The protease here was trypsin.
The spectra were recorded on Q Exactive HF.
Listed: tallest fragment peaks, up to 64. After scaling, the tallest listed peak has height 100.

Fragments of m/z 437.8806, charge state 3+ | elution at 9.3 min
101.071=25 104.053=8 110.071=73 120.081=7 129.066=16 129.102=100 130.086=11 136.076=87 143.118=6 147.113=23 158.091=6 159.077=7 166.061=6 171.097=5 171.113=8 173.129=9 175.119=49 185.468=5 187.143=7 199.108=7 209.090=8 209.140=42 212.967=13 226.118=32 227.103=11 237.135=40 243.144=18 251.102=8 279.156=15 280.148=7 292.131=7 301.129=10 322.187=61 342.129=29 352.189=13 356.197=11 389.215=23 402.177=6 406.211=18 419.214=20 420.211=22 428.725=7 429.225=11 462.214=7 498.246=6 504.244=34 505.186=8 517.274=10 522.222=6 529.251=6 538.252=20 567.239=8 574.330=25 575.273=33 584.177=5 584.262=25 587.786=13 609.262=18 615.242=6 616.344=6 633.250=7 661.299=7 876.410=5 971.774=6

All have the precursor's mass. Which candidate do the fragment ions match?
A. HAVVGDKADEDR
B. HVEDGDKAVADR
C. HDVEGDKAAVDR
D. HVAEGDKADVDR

HVAEGDKADVDR (D). Matches (b and y ions) = 2 for A, 4 for B, 4 for C and 10 for D.

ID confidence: secure
Matched peaks:
  175.12 y1
  389.22 y3
  504.24 y4
  575.27 y5
  352.19 y6^2
  538.25 y10^2
  587.79 y11^2
  237.14 b2
  609.26 b6
  462.21 b9^2
  158.09 y1-NH3
  529.25 y10-H2O^2
  209.14 a2
  110.07 H immonium